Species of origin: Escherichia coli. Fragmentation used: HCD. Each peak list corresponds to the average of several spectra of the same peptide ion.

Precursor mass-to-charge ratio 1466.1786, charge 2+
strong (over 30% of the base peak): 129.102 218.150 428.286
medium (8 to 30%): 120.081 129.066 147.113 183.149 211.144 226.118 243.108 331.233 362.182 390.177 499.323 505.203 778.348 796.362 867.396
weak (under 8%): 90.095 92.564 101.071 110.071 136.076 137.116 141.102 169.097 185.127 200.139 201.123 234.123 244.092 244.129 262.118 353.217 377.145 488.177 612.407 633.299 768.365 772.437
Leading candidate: GANFDKYAGQDIVSN(+0.98)ASCTTN(+0.98)C(+57.02)LAPLAK
Reliability: 98%
Modifications: deamidation on N15, deamidation on N21 and carbamidomethylation on C22
Elemental formula: C124H195N33O45S2
From protein: Glyceraldehyde-3-phosphate dehydrogenase A (gapA, P0A9B2)
Protein positions: 133-160
Species: Escherichia coli
Residues whose order the peaks leave open: G1-A2, G9-N21
Peak assignments: 147.113 [y1], 218.150 [y2], 331.233 [y3], 428.286 [y4], 499.323 [y5], 612.407 [y6], 772.437 [y7], 129.066 [b2], 243.108 [b3], 390.177 [b4], 505.203 [b5], 633.299 [b6], 796.362 [b7], 867.396 [b8], 129.102 [y1-H2O], 200.139 [y2-H2O], 201.123 [y2-NH3], 488.177 [b5-NH3], 778.348 [b7-H2O], 101.071 [a2], 362.182 [a4], 768.365 [a7], 141.102 [internal-AP-CO], 169.097 [internal-AP], 183.149 [internal-PL-CO], 185.127 [internal-LA], 211.144 [internal-PL], 234.123 [internal-NF-CO], 244.092 [internal-QD], 244.129 [internal-DK], 262.118 [internal-NF], 353.217 [internal-APLA], 377.145 [internal-NFD], 120.081 [imm. F], 136.076 [imm. Y]